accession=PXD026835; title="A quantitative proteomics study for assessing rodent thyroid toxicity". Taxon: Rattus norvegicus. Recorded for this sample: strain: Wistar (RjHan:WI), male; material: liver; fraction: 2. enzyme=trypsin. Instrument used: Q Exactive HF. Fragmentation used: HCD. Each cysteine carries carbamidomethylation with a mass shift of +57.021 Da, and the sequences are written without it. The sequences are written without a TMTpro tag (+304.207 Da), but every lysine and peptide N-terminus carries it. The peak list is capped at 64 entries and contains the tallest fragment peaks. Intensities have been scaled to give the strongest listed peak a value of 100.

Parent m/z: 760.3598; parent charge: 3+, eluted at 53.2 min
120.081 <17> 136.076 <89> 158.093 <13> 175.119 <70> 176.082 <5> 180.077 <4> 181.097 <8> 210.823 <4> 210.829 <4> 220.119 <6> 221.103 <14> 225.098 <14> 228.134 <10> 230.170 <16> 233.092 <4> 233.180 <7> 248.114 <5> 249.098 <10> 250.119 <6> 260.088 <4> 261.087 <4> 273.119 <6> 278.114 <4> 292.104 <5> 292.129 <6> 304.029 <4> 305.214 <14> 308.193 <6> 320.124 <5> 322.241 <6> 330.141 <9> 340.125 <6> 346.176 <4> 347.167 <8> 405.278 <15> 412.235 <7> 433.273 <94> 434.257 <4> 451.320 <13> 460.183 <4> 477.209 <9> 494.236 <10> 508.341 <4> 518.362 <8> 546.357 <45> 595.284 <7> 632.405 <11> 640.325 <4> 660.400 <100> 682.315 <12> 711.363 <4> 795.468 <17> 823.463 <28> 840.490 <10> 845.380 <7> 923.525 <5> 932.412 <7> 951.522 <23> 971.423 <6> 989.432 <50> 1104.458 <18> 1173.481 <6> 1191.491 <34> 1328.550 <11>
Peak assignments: 175.119: y1 +R, 347.167: y3 +GD, 494.236: y4 +F, 595.284: y5 +T, 682.315: y6 +S, 845.380: y7 +Y, 932.412: y8 +S, 989.432: y9 +G, 1104.458: y10 +D, 1191.491: y11 +S, 1328.550: y12 +H, 433.273: b1 +Q, 546.357: b2 +L, 660.400: b3 +N, 823.463: b4 +Y, 951.522: b5 +Q, 158.093: y1-NH3, 273.119: y2-NH3, 330.141: y3-NH3, 477.209: y4-NH3, 971.423: y9-H2O, 1173.481: y11-H2O, 405.278: a1, 518.362: a2, 632.405: a3, 795.468: a4, 923.525: a5, 225.098: int(HS), 228.134: int(LN), 250.119: int(NY-CO), 260.088: int(SDG), 278.114: int(NY), 292.129: int(YQ), 320.124: int(FGD), 340.125: int(HSD), 120.081: imm F, 136.076: imm Y, 305.214: intact tag
Call: QLNYQHSDGSYSTFGDR - 99%
Monoisotopic mass: 2278.0575 Da
Error: +0.0 ppm
Explained intensity: 83%
Bond coverage: 15 of 16
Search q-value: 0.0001
Precursor neutral mass: 2278.058 Da
Order not fixed by the main ion series: G15-D16